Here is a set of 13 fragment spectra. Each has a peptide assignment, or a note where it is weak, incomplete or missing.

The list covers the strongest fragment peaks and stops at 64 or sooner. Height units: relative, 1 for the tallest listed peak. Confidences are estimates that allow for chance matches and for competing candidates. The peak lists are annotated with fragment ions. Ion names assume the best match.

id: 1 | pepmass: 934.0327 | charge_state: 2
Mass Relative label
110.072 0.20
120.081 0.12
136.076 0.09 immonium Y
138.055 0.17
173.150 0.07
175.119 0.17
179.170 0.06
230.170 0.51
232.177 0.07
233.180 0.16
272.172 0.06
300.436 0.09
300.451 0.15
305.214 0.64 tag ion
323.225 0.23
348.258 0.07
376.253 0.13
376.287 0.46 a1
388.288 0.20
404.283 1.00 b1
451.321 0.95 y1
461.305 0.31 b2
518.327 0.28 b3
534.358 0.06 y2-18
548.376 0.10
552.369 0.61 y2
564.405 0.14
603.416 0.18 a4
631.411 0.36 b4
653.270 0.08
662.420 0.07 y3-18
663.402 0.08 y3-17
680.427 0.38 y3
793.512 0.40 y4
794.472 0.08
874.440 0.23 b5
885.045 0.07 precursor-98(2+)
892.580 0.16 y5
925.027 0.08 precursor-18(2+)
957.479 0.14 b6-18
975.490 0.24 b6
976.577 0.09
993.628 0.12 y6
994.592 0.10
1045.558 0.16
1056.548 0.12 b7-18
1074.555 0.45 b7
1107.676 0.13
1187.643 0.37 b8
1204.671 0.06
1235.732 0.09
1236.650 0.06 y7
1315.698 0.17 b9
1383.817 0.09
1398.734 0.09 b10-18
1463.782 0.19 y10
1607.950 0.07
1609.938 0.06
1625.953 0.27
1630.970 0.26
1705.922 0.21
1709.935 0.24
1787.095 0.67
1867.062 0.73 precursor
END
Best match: (tmtpro)-VGGIY(ph)TVLQTK(tmtpro) (prob. 85%); or (tmtpro)-VGGIY(ph)TVIQTK(tmtpro) (prob. 10%)
I/L variants: identical fragment masses.
Mods: a TMTpro tag on the N-terminus, phosphorylation on Y5 and a TMTpro tag on K11
Calculated monoisotopic mass: 1866.0513 Da
Neutral mass: 1866.051 Da
Order not shown by the fragments: none

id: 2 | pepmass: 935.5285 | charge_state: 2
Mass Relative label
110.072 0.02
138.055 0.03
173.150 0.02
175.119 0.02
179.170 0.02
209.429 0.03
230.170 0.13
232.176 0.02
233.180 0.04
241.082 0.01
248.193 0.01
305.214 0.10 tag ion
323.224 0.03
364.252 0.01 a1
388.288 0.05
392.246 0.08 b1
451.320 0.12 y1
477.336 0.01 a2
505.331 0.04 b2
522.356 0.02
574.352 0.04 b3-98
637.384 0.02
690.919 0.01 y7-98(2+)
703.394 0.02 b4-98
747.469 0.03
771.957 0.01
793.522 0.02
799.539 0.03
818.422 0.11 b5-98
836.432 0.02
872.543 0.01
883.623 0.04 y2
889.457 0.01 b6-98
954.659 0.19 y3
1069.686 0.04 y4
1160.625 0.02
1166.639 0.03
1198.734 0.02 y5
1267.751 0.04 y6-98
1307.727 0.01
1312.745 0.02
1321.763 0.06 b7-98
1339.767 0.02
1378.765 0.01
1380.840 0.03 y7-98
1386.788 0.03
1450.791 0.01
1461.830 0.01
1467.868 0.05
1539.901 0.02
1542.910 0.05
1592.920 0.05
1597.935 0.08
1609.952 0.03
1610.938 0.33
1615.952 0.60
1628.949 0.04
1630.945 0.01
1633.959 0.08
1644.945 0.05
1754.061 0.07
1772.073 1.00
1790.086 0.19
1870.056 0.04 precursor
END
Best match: (tmtpro)-SLS(ph)EDAK(tmtpro)K(tmtpro) (prob. 99%)
Mods: a TMTpro tag on the N-terminus, phosphorylation on S3, a TMTpro tag on K7 and a TMTpro tag on K8
Calculated monoisotopic mass: 1869.0430 Da
Neutral mass: 1869.042 Da
Order not shown by the fragments: none

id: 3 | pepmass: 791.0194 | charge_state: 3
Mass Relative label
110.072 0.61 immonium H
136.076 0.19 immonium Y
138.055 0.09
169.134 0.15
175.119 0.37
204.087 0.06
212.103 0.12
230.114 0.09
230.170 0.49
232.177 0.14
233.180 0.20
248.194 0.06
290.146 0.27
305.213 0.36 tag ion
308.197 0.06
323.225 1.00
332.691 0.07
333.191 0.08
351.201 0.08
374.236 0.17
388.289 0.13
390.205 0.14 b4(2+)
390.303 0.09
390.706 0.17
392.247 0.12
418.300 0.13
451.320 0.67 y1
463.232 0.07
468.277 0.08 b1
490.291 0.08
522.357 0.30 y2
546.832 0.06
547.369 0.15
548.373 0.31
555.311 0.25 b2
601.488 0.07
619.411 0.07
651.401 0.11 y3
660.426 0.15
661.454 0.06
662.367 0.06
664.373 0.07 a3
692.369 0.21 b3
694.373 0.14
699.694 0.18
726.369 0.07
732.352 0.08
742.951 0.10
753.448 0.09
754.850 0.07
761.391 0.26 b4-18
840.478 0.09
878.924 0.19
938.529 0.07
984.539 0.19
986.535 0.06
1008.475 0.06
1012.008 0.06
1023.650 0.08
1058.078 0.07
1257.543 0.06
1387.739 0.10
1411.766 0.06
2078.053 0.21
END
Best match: (tmtpro)-YSHSY(ph)LSDS(ph)DTEAK(tmtpro) (prob. 25%); or (tmtpro)-YSHSY(ph)LS(ph)DSDTEAK(tmtpro) (prob. 25%); or (tmtpro)-YSHSY(ph)LSDSDT(ph)EAK(tmtpro) (prob. 20%); or (tmtpro)-YSHSYLS(ph)DS(ph)DTEAK(tmtpro) (prob. 10%)
Too few site-determining ions to place the modification firmly.
Neutral mass: 2370.036 Da

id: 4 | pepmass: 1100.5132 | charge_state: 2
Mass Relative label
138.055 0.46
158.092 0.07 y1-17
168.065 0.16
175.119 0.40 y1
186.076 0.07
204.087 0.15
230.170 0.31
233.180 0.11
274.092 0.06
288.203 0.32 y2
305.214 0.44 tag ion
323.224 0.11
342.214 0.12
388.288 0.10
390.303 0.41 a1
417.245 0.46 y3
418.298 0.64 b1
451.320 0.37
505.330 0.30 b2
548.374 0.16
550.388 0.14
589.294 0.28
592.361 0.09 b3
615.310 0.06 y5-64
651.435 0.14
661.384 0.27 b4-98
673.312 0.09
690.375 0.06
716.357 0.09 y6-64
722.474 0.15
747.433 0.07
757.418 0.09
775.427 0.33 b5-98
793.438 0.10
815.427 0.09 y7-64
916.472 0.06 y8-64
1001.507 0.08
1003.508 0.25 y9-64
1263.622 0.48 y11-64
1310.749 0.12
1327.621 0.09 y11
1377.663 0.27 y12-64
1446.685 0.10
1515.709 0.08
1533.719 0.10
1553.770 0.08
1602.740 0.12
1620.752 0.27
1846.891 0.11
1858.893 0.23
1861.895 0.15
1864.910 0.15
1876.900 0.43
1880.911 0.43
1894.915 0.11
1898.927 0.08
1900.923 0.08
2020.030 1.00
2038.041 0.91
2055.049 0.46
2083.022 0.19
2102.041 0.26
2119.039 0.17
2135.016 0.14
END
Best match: (tmtpro)-ISSS(ph)NPYSTVTM(ox)DELR (prob. 55%); or (tmtpro)-ISSSNPYS(ph)TVTM(ox)DELR (prob. 20%); or (tmtpro)-ISSSNPYST(ph)VTM(ox)DELR (prob. 10%); or (tmtpro)-ISSSNPY(ph)STVTM(ox)DELR (prob. 5%)
Too few site-determining ions to place the modification firmly.
Neutral mass: 2199.012 Da

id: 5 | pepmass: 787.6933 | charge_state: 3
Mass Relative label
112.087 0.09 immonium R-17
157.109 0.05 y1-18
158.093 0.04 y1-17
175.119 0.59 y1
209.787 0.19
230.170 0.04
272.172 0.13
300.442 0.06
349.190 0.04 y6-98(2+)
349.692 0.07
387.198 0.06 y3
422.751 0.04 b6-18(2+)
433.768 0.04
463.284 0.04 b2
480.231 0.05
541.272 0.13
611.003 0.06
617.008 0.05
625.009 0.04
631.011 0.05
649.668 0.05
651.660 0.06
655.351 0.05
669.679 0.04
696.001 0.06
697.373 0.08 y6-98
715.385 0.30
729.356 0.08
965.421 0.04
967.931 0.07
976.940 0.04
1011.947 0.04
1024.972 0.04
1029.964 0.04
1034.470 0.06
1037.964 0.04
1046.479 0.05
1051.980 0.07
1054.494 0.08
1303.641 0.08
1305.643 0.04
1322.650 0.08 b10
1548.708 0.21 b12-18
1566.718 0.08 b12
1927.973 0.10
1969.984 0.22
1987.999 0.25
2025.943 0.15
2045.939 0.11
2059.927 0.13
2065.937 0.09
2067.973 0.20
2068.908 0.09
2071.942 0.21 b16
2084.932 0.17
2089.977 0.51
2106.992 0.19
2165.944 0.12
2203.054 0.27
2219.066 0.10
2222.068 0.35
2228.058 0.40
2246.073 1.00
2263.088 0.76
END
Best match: (tmtpro)-ASVRGSSEEDEDART(ph)PDR (prob. 75%); or (tmtpro)-ASVRGS(ph)SEEDEDARTPDR (prob. 10%)
Too few site-determining ions to place the modification firmly.
Neutral mass: 2360.058 Da

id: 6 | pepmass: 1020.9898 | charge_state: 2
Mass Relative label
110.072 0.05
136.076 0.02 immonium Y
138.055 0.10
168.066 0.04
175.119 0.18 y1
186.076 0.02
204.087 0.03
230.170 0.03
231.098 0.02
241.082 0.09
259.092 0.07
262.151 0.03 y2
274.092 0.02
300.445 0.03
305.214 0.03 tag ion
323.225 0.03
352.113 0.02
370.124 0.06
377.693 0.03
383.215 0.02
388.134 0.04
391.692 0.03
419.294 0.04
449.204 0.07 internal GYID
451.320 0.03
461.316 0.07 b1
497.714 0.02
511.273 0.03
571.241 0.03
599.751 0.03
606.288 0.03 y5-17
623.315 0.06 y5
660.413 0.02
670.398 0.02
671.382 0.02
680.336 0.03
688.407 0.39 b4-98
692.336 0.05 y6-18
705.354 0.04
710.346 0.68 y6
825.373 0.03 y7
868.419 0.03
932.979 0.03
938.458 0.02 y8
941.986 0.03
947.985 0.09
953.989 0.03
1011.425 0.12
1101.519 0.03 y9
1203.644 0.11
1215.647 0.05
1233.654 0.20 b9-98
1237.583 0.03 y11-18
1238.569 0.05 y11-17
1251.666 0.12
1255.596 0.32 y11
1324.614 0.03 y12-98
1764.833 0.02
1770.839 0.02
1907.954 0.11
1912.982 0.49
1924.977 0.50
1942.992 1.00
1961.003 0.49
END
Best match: (tmtpro)-RASS(ph)PGYIDSPTYSR (prob. 98%)
Mods: a TMTpro tag on the N-terminus and phosphorylation on S4
Calculated monoisotopic mass: 2039.9638 Da
Neutral mass: 2039.965 Da
Order not shown by the fragments: A2-S4, P5-G6, P11-Y13

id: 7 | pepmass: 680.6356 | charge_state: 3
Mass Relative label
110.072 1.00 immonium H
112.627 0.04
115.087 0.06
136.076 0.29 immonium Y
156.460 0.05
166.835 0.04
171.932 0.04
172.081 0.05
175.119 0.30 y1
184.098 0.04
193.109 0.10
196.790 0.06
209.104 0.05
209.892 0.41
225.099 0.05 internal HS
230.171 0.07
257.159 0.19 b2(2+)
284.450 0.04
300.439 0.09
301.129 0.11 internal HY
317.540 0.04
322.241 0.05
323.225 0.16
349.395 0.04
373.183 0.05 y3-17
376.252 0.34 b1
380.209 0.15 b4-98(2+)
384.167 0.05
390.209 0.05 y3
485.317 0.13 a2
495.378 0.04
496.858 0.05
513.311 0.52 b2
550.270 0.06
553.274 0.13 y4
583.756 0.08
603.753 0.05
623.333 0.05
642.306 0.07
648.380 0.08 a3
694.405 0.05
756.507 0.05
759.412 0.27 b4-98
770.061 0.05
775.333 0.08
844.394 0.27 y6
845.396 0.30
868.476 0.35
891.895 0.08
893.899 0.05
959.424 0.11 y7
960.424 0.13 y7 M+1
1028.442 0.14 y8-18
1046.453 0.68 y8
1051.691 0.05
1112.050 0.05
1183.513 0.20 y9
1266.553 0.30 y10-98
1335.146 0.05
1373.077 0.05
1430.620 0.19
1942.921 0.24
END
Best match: (tmtpro)-AHYT(ph)HSDYQYSQR (prob. 99%)
Mods: a TMTpro tag on the N-terminus and phosphorylation on T4
Calculated monoisotopic mass: 2038.8859 Da
Neutral mass: 2038.885 Da
Order not shown by the fragments: Y3-T4, Y8-Q9, S11-Q12

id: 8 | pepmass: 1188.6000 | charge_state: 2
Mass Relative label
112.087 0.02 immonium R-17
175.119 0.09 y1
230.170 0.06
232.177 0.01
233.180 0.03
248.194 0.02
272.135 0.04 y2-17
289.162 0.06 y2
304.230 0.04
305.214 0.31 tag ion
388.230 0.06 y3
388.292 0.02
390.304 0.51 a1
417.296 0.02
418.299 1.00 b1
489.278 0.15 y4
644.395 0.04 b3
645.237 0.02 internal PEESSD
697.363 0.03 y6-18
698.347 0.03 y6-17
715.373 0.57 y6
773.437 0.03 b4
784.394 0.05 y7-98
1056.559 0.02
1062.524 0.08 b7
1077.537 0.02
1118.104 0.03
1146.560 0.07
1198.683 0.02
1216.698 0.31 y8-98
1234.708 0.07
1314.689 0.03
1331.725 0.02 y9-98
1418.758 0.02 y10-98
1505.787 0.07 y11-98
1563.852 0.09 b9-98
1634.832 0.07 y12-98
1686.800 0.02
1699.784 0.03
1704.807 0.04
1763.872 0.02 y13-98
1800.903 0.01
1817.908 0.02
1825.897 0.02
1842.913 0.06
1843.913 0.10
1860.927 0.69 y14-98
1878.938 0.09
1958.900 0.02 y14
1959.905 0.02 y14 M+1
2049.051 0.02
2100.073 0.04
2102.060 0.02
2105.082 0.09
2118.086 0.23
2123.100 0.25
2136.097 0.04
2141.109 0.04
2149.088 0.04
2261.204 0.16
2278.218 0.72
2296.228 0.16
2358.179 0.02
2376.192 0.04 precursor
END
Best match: (tmtpro)-IPEESSDK(tmtpro)S(ph)PETVNR (prob. 99%)
Mods: a TMTpro tag on the N-terminus, a TMTpro tag on K8 and phosphorylation on S9
Calculated monoisotopic mass: 2375.1867 Da
Neutral mass: 2375.185 Da
Order not shown by the fragments: P2-E3, S5-D7, K8-S9, P10-E11

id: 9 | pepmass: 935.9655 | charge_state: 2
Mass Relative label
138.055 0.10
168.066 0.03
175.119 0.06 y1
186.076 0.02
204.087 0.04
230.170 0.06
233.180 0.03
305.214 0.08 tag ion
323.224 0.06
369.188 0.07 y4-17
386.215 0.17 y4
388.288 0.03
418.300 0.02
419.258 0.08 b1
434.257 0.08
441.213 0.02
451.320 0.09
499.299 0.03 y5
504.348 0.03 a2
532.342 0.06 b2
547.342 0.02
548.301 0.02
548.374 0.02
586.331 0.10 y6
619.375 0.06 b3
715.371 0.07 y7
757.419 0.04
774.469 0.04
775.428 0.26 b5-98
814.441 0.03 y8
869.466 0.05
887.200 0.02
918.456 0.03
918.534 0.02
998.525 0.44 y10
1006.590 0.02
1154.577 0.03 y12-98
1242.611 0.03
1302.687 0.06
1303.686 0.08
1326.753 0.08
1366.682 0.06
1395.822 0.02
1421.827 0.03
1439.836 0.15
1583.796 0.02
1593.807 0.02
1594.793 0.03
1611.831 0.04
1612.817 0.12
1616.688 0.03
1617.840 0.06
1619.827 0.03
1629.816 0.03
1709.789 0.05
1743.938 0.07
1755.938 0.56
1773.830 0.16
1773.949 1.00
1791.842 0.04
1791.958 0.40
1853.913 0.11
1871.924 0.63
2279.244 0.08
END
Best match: (tmtpro)-NISSS(ph)PSVESLPGGR (prob. 70%); or (tmtpro)-NISS(ph)SPSVESLPGGR (prob. 25%)
Too few site-determining ions to place the modification firmly.
Neutral mass: 1869.916 Da

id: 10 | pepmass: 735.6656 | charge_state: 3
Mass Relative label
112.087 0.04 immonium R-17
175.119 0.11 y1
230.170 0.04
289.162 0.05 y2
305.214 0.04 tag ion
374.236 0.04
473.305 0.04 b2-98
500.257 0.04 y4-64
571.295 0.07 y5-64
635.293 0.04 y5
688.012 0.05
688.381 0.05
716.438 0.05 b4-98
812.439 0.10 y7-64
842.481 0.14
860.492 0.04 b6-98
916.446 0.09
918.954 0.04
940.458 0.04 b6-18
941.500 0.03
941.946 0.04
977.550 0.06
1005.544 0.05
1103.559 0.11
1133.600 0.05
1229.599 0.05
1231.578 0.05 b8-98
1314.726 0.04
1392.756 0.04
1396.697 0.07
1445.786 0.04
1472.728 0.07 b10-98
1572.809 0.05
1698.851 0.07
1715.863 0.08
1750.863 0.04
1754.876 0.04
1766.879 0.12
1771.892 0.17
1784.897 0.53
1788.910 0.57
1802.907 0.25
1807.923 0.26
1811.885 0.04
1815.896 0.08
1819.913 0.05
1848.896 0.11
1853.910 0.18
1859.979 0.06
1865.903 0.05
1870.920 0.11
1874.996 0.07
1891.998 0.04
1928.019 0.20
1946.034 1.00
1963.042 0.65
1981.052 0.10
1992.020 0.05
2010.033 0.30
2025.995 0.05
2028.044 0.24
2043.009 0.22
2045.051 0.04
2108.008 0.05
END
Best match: (tmtpro)-S(ph)VSRGSY(ph)QLQAQM(ox)NR (prob. 65%); or (tmtpro)-SVS(ph)RGSY(ph)QLQAQM(ox)NR (prob. 10%); or (tmtpro)-S(ph)VSRGS(ph)YQLQAQM(ox)NR (prob. 10%)
Too few site-determining ions to place the modification firmly.
Neutral mass: 2203.975 Da

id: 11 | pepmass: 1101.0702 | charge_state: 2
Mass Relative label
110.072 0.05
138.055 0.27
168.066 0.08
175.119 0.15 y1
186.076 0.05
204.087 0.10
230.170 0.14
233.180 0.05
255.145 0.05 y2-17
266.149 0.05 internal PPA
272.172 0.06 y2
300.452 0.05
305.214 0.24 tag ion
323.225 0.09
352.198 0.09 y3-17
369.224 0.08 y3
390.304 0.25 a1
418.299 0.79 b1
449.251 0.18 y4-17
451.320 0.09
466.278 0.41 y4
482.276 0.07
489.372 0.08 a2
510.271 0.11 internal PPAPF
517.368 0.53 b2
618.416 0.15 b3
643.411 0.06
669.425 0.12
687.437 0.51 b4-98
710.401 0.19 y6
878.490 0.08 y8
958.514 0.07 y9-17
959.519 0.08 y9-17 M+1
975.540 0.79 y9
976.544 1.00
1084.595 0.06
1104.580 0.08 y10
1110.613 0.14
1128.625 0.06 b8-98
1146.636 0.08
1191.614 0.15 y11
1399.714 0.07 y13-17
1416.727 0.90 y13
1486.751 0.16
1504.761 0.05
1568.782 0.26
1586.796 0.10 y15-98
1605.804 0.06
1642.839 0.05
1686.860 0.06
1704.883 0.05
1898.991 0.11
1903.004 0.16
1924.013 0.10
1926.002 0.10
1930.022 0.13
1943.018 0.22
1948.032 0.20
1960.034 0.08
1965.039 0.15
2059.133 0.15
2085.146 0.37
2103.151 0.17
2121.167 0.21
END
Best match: (tmtpro)-LVTS(ph)PQSEPPAPFPPPR (prob. 99%)
Mods: a TMTpro tag on the N-terminus and phosphorylation on S4
Calculated monoisotopic mass: 2200.1254 Da
Neutral mass: 2200.126 Da
Order not shown by the fragments: P5-Q6, P10-A11, P12-F13

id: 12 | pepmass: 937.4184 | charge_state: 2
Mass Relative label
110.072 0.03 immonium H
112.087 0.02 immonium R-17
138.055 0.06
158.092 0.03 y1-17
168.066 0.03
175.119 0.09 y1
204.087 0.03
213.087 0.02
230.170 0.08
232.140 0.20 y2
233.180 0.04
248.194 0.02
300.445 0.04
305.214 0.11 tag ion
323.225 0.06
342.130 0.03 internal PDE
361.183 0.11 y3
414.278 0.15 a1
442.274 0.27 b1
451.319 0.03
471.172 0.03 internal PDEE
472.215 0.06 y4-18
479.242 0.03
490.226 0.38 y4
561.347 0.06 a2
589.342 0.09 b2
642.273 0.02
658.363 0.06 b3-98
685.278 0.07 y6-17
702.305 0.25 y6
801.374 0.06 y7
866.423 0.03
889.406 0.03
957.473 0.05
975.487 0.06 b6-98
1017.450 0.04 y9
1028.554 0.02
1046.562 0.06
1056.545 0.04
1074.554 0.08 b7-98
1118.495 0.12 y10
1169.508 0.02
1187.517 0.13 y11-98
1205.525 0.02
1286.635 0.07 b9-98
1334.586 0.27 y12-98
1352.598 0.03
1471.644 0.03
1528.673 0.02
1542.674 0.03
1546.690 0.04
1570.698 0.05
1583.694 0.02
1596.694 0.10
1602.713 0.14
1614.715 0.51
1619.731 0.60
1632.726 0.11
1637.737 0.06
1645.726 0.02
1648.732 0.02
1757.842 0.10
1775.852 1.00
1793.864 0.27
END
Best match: (tmtpro)-HFS(ph)TESVPDEEGR (prob. 98%)
Mods: a TMTpro tag on the N-terminus and phosphorylation on S3
Calculated monoisotopic mass: 1872.8216 Da
Neutral mass: 1872.822 Da
Order not shown by the fragments: E5-S6, P8-D9

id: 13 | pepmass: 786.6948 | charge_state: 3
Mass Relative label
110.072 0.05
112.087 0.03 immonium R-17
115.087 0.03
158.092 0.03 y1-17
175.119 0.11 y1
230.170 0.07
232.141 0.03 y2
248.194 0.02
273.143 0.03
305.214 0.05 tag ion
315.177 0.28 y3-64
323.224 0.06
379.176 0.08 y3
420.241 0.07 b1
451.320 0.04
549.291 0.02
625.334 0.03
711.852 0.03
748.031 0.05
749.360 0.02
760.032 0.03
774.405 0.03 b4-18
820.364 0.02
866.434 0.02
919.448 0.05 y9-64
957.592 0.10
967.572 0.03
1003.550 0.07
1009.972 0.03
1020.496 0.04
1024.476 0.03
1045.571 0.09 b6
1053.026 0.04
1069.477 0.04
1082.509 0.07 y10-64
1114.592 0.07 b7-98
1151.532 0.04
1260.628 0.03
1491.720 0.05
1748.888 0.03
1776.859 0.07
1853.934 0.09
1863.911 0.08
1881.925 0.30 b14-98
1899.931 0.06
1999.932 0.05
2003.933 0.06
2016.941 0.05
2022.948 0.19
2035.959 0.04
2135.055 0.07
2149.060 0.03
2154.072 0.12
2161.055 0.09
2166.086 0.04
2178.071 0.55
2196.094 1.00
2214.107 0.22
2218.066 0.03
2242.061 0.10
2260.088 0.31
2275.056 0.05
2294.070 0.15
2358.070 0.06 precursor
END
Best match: (tmtpro)-DRESPRS(ph)YSSTLTDM(ox)GR (prob. 25%); or (tmtpro)-DRESPRSYSS(ph)TLTDM(ox)GR (prob. 15%); or (tmtpro)-DRESPRSYS(ph)STLTDM(ox)GR (prob. 15%); or (tmtpro)-DRESPRSYSSTLT(ph)DM(ox)GR (prob. 10%)
Too few site-determining ions to place the modification firmly.
Neutral mass: 2357.063 Da

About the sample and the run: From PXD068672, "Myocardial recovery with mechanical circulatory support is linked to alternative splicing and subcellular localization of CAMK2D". organism=Homo sapiens. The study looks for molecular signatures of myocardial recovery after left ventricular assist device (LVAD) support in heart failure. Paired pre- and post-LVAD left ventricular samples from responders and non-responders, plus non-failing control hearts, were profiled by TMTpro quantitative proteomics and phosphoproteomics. Enzyme used for proteolysis: trypsin. The spectra were recorded on Q Exactive HF-X. The software merged each recognised isotope cluster into one peak at charge 1.